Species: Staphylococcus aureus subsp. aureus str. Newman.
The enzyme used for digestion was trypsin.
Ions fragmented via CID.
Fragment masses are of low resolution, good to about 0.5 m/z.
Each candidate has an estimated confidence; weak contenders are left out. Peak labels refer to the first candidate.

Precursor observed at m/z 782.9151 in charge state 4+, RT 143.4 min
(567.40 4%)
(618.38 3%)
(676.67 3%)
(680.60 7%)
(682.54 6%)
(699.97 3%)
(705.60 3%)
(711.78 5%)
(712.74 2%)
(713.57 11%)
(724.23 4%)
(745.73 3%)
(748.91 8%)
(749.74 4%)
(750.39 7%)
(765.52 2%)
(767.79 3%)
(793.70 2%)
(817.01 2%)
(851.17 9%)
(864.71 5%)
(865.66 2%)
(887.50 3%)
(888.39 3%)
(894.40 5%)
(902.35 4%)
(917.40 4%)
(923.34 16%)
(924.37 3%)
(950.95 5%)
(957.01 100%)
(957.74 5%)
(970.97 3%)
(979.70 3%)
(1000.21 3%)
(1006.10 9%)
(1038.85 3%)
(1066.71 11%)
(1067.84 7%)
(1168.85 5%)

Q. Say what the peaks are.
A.
* 567.40 = y5
* 680.60 = y6 +L
* 793.70 = y7 +I
* 864.71 = y8 +A
* 979.70 = y9 +D
* 1066.71 = y10 +S
* 851.17 = y24 3+
* 957.01 = y27 3+ +TSE
* 1006.10 = y28 3+ +F
* 1168.85 = b22 2+
* 1067.84 = y10 iso1

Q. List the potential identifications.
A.
1. LFTSESVTEGHPDK[+8.0142]IADQVSDAILDAILK[+8.0142] (prob. 0.99)